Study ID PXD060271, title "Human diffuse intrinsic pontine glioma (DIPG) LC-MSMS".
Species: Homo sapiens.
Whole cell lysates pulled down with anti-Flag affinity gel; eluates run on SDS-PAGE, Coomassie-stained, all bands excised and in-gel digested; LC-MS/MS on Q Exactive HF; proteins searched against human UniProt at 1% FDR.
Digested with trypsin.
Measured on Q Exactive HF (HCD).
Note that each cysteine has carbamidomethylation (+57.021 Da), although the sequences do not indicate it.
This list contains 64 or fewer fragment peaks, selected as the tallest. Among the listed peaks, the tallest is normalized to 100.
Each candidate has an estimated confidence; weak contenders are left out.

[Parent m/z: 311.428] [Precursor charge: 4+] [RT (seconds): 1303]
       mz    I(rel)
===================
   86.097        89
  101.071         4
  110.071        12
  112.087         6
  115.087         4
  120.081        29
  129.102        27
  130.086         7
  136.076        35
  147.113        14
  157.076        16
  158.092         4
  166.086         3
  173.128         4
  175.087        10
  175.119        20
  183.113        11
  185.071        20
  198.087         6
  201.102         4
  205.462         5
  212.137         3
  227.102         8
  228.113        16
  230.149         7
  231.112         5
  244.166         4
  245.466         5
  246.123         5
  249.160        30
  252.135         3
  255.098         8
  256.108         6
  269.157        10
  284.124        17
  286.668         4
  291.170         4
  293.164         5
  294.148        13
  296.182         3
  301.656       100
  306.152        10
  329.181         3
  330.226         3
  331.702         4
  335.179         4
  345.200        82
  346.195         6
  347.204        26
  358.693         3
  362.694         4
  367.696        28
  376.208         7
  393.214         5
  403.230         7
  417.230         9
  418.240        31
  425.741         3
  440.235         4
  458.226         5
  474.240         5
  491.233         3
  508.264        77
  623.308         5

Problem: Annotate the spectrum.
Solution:
y_1 +K: 147.113
y_2 +M[Oxidation]: 294.148
y_3 +V: 393.214
b_2++ +KK: 129.102
b_6++: 376.208
b_7++ +V: 425.741
y_1-NH3: 130.086
y_2-CH4SO: 230.149
b_6-NH3++: 367.696
b_7-NH3++: 417.230
immonium L/I: 86.097
immonium H: 110.071

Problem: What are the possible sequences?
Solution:
1) KKIEHDVVM[Oxidation]K 0.95